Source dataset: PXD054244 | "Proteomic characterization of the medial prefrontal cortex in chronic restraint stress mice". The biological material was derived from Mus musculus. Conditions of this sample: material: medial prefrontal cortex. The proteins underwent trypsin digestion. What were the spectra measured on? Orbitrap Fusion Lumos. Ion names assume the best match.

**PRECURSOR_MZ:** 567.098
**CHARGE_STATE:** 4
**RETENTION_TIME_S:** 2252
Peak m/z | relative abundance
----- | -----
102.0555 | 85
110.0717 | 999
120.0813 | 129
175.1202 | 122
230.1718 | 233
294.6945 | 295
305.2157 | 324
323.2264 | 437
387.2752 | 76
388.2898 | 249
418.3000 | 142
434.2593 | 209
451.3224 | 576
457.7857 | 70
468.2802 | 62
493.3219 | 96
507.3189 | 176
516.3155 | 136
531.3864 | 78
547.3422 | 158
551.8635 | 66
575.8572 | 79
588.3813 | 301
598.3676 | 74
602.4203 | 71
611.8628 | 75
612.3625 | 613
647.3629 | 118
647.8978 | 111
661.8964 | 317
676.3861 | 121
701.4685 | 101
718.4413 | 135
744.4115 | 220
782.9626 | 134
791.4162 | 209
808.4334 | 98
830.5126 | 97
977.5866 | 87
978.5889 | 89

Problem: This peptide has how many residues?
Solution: It has 11 residues.

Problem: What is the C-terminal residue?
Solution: K, that is, lysine.

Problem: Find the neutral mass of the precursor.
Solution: Subtract 1.00728 from the m/z and multiply the result by 4: 2264.363 Da.

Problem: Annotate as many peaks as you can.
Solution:
  102.06 imm E
  110.07 imm H
  294.69 y2++
  305.22 whole tag
  434.26 b1
  451.32 y1
  547.34 b2
  588.38 y2
  612.36 b5++
  661.90 b6++
  676.39 b3
  701.47 y3
  718.44 b7++
  782.96 b8++
  791.42 b4
  830.51 y4

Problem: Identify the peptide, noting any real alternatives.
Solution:
1) [TMTpro]-ELEDK[TMTpro]VIELHK[TMTpro] (0.99)

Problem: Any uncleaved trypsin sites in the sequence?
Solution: Yes: after K5 (1 in all).

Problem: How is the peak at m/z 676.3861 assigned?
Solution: Assignment for m/z 676.3861: b3, i.e. the first 3 residues (ELE), charge 1+.

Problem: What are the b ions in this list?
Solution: b1, b2, b3, b4, b5, b6, b7 and b8.